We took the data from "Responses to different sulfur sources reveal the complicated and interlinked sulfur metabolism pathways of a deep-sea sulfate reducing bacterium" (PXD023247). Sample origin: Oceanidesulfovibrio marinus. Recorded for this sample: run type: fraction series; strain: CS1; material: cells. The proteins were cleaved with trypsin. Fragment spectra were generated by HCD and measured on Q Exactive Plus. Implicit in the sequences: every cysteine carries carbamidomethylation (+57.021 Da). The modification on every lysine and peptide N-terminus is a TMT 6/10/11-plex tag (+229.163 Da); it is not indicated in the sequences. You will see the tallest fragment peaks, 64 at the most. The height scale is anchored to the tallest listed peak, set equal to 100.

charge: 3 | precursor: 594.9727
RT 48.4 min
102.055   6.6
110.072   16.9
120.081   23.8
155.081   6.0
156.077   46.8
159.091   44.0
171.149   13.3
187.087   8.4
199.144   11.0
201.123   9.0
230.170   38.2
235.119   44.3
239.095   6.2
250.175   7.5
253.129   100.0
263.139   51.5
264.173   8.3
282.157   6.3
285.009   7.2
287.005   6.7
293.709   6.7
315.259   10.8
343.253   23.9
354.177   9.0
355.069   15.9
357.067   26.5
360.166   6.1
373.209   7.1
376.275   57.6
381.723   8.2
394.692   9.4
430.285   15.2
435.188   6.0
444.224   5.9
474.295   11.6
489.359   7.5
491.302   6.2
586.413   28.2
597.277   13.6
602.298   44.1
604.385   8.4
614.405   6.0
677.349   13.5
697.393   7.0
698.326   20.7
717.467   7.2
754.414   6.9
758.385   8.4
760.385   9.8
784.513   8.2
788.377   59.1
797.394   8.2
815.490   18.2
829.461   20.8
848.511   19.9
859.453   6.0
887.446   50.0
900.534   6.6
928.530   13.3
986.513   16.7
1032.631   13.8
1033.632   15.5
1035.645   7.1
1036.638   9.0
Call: NEEWVVVTGWTPH (very strong)
Chemical formula: C80[13C]4H120N19[15N]O23 | Mass error: +1.3 ppm | Share of listed intensity explained: 47% | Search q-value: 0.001 | Observed mass: 1781.896 Da | Residues the ladder does not order: N1-E3, G9-W10
Assigned peaks:
102.06,imm. E
110.07,imm. H
156.08,y_1
159.09,imm. W
230.17,whole tag
235.12,y_2-H2O
253.13,y_2
354.18,y_3
444.22,int VTGW
597.28,y_5
602.30,b_3
698.33,y_6
760.39,a_4
788.38,b_4
797.39,y_7
859.45,a_5
887.45,b_5
986.51,b_6